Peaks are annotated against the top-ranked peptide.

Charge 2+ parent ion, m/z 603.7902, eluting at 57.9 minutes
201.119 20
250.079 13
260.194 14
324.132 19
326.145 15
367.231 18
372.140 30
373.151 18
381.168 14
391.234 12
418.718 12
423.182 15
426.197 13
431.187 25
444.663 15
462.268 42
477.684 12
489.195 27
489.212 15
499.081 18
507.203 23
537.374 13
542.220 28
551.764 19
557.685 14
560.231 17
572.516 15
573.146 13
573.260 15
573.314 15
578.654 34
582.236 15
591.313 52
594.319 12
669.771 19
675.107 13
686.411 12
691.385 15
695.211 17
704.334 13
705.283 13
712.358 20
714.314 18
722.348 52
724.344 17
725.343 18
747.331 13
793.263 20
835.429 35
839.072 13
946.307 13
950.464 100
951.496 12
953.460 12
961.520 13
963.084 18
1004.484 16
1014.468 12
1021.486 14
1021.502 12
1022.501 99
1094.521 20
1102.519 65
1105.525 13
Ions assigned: y2 = 260.19; y3 = 391.23; y4 = 462.27; y5 = 591.31; y6 = 722.35; y7 = 835.43; y8 = 950.46; y9 = 1021.50; y5-H2O = 573.31; y6-H2O = 704.33; y9-NH3 = 1004.48; internal DIME = 489.20
Leading candidate: NAADIMEAMLK
Confidence: 0.99
Molecular formula: C50H87N13O17S2 | Cleavages seen: 8 of 10 | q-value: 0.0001 | Neutral mass: 1205.566 Da | Termini: one end was not made by the enzyme

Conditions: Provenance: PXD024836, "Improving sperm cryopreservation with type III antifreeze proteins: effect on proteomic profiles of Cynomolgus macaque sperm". The sample: organism: Macaca fascicularis; material: sperm. The protease here was trypsin. Instrument for these spectra: timsTOF Pro.